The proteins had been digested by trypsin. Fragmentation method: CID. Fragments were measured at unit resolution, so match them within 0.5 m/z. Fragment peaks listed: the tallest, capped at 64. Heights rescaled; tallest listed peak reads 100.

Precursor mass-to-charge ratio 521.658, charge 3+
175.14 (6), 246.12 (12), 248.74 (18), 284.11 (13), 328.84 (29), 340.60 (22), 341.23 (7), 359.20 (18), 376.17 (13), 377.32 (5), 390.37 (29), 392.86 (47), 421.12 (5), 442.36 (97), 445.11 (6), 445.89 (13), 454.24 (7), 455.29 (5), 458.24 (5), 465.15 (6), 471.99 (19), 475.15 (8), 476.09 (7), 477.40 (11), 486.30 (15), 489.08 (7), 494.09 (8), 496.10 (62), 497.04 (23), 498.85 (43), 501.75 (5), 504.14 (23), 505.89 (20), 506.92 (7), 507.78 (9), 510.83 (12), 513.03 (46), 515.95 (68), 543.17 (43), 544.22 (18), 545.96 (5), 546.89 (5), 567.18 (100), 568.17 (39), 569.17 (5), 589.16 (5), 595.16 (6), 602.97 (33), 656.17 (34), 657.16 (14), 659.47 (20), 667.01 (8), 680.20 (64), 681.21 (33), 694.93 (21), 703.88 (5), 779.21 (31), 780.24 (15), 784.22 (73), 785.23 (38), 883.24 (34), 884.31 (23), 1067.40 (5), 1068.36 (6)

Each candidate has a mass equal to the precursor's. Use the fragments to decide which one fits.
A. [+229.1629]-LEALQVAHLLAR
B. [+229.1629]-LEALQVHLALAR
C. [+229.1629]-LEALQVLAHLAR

C, i.e. [+229.1629]-LEALQVLAHLAR. b and y ions with a match: 18 for A, 19 for B and 23 for C.

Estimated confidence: 0.99
Peak labels:
496.10 → y4
248.74 → y4^2
567.18 → y5
284.11 → y5^2
680.20 → y6
340.60 → y6^2
779.21 → y7
390.37 → y7^2
454.24 → y8^2
510.83 → y9^2
471.99 → b2
543.17 → b3
656.17 → b4
784.22 → b5
883.24 → b6
442.36 → b6^2
498.85 → b7^2
1067.40 → b8
602.97 → b9^2
659.47 → b10^2
694.93 → b11^2
497.04 → y4 13C
544.22 → b3 13C
568.17 → y5 13C
657.16 → b4 13C
681.21 → y6 13C
780.24 → y7 13C
785.23 → b5 13C
884.31 → b6 13C